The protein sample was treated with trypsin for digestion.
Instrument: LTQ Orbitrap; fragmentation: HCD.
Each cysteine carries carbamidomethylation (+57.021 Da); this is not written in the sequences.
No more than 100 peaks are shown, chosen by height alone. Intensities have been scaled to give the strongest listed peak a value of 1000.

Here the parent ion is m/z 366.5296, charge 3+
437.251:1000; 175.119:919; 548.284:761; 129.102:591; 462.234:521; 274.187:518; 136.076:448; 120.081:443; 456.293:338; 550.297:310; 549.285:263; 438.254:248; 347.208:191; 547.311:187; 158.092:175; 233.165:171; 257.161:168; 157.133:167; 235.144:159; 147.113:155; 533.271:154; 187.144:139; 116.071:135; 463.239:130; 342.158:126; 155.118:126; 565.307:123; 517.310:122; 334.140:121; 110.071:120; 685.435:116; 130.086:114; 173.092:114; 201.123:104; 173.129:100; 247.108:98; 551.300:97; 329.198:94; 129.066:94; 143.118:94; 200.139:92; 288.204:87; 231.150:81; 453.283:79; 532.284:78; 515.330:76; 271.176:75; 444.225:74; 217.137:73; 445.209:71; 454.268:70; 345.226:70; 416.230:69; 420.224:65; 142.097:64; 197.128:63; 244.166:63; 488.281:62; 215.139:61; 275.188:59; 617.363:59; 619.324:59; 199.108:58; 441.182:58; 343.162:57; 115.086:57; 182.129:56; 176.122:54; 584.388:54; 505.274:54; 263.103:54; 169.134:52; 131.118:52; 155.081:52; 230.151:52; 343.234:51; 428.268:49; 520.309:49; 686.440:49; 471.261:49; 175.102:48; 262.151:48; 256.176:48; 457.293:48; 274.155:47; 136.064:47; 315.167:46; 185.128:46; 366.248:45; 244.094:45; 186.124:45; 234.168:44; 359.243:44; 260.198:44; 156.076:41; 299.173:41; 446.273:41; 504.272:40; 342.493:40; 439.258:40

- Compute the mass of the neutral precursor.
  1096.567 Da [(m/z − 1.00728) × 3].

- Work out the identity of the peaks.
  175.119 -> y1 +R, 274.187 -> y2 +V, 437.251 -> y3 +Y, 565.307 -> y4 +Q, 200.139 -> b2 +KA, 347.208 -> b3 +F, 462.234 -> b4 +D, 533.271 -> b5 +A, 158.092 -> y1-NH3, 256.176 -> y2-H2O, 257.161 -> y2-NH3, 420.224 -> y3-NH3, 548.284 -> y4-NH3, 619.324 -> y5-NH3, 182.129 -> b2-H2O, 329.198 -> b3-H2O, 444.225 -> b4-H2O, 445.209 -> b4-NH3, 505.274 -> a5, 263.103 -> FD internal, 334.140 -> AFD internal, 120.081 -> Imm-F, 136.076 -> Imm-Y, 176.122 -> y1 M+1, 275.188 -> y2 M+1, 438.254 -> y3 M+1, 439.258 -> y3 M+2, 463.239 -> b4 M+1, 549.285 -> y4-NH3 M+1

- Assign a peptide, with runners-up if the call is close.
  KAFDAQYVR
Assignment confidence: 0.99